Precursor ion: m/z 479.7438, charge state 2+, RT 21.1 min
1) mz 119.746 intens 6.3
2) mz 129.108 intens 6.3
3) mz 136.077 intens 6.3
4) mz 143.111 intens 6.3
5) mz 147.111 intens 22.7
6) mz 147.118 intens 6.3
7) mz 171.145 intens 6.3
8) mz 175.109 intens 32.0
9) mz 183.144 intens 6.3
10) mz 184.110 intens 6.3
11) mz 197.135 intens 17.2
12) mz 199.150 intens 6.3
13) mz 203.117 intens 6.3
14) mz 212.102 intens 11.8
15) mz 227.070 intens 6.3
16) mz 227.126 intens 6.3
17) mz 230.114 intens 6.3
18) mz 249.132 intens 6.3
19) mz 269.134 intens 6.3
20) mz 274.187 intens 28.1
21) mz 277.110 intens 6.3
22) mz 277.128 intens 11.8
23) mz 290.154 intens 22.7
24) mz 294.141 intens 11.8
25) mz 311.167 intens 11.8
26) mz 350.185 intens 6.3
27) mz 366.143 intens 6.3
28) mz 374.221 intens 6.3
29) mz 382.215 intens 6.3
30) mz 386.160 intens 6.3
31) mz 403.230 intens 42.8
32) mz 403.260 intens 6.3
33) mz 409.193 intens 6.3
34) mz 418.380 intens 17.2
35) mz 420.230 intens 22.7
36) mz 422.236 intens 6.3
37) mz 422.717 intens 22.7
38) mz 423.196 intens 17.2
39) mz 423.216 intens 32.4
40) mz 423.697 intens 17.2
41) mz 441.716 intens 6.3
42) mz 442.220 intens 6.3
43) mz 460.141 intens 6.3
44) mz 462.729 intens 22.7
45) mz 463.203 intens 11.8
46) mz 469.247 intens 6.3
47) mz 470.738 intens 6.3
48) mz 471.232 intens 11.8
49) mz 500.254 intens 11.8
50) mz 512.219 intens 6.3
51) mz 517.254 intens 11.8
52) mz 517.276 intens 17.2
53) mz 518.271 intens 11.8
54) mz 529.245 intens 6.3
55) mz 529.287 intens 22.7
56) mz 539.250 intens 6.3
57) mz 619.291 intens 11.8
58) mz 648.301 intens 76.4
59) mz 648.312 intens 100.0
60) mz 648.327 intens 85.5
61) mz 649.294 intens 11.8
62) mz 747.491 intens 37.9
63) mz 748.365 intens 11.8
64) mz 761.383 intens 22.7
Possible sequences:
  NPVMNEVR - confident
Mods: none | Chemical formula: C39H67N13O13S | Intensity explained: 29% | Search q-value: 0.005 | Order taken from the database: V7-R8
Annotated peaks: a2 = 184.11, b2 = 212.10, y2 = 274.19, b3-NH3 = 294.14, b3 = 311.17, y3 = 403.23, y7++ = 422.72, b4 = 442.22, parent-H2O++ = 470.74, parent-NH3++ = 471.23, y4-NH3 = 500.25, y4 = 517.28, y4 13C = 518.27, y5 = 648.31

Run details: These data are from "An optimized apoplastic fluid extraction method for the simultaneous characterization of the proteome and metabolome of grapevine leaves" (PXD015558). Sample: Vitis vinifera. Digested with trypsin. Note that the instrument was TripleTOF 6600.